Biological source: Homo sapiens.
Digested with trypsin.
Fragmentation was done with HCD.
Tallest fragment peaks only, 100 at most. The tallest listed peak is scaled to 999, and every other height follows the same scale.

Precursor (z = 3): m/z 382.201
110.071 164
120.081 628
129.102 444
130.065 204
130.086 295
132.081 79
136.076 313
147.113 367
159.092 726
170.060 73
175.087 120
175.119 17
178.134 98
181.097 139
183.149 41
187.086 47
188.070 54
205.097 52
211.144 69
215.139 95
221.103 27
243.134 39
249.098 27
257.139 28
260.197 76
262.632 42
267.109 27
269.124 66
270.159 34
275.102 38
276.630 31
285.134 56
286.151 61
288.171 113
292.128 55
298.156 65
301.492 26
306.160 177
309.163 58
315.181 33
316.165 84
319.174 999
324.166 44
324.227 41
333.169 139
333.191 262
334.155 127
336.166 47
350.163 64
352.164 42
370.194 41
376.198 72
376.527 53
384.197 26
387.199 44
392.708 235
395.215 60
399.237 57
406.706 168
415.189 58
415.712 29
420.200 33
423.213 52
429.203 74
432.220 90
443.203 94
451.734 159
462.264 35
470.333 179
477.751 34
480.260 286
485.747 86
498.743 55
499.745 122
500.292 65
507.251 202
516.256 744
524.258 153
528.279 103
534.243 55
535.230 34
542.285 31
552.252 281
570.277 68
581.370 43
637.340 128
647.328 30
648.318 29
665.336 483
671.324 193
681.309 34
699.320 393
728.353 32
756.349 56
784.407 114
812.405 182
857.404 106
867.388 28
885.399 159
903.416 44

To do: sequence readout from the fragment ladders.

The precursor at m/z 382.201, charge 3+, has a neutral mass of 1143.581 Da.

We read the y series from the C-terminus, starting from water plus a proton (19.018):
y1 147.113: +128.095 = K
y2 333.191: +186.078 = W
y3 480.260: +147.069 = F
How far from the last y ion to MH+? 664.33 = a gap, not read here

For the b series, read from the N-terminus and start from a proton (1.007):
b2 243.134: +242.127 = tentatively E + L/I, or K + N, order unknown
b3 399.237: +156.103 = R
b4 528.279: +129.042 = E
b5 665.336: +137.057 = H
b6 812.405: +147.069 = F
Subtract the last b ion from the whole peptide (MH+, less water): 314.17 = tentatively K + W, order unknown

Combined: (242.127 Da)REHFWK. These steps give only the mass of each gap.

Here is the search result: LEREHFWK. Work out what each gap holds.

Gap 242.127 -> LE (242.127)
The peptide's calculated mass is 1143.583 Da.

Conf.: confident
Interpreted peaks: 147.113 [y1], 333.191 [y2], 480.260 [y3], 309.163 [y4^2], 451.734 [y6^2], 301.492 [y6^3], 516.256 [y7^2], 243.134 [b2], 399.237 [b3], 528.279 [b4], 665.336 [b5], 333.169 [b5^2], 812.405 [b6], 406.706 [b6^2], 499.745 [b7^2], 129.102 [y1-H2O], 130.086 [y1-NH3], 315.181 [y2-H2O], 316.165 [y2-NH3], 728.353 [y5-H2O], 507.251 [y7-H2O^2], 647.328 [b5-H2O], 324.166 [b5-H2O^2], 215.139 [a2], 637.340 [a5], 784.407 [a6], 376.198 [parent-H2O^3], 376.527 [parent-NH3^3], 249.098 [int. EH-H2O], 257.139 [int. HF-CO], 267.109 [int. EH], 285.134 [int. HF], 286.151 [int. ER], 306.160 [int. FW-CO], 334.155 [int. FW], 552.252 [int. EREH], 570.277 [int. REHF], 110.071 [immonium H], 120.081 [immonium F], 159.092 [immonium W]